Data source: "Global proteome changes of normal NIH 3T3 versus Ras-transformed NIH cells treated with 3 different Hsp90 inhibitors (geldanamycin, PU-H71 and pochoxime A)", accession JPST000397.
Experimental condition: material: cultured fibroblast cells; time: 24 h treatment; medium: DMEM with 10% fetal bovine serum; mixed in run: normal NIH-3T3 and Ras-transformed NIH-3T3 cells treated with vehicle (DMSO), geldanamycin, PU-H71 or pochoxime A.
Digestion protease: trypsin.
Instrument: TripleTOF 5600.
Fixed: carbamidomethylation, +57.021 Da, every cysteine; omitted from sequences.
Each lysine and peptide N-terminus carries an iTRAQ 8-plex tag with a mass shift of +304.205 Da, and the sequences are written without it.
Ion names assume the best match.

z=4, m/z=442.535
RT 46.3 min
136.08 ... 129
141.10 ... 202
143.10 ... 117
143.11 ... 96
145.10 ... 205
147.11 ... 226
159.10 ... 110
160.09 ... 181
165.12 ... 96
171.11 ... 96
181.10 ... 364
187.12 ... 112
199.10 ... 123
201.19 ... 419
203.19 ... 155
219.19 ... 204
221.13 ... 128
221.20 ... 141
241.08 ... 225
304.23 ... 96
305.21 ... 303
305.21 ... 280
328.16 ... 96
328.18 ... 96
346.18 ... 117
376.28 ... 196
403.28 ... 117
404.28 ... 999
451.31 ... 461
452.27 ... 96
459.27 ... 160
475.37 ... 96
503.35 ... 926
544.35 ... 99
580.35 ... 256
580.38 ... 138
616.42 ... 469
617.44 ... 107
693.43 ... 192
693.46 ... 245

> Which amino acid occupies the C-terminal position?
Lysine (K).

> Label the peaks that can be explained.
{"y1 +K": 451.31, "y2 +E": 580.35, "y3 +L": 693.46, "b1 +V": 404.28, "b2 +V": 503.35, "b3 +L": 616.42, "a1": 376.28, "internal-PTF-H2O": 328.16, "internal-PTF": 346.18, "intact tag": 305.21}

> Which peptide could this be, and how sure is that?
1. VVLPTFILEK: confident

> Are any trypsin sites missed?
There are none.